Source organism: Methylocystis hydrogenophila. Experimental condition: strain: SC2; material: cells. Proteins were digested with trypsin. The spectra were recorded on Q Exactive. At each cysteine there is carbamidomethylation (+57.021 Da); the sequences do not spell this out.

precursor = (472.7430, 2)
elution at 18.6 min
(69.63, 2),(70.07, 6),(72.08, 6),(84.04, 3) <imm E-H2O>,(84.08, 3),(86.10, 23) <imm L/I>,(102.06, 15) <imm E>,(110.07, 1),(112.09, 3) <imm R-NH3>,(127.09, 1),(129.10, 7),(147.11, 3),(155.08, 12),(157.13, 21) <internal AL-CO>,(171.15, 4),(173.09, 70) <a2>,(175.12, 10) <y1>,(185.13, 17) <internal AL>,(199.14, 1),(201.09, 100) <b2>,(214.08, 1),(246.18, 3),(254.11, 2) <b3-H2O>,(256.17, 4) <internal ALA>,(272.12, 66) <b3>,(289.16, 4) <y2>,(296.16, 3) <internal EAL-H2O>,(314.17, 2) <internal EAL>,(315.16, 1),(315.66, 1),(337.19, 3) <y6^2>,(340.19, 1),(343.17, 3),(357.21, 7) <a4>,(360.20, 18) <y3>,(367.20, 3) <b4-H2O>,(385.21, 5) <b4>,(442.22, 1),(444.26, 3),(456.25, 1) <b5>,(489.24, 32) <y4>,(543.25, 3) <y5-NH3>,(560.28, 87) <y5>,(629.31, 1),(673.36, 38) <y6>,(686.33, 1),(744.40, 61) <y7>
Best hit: AEALAEANR (firm, 99%)
Mods: none; Precursor error: -0.9 ppm; Explained intensity: 90%; Bonds covered: 7 of 8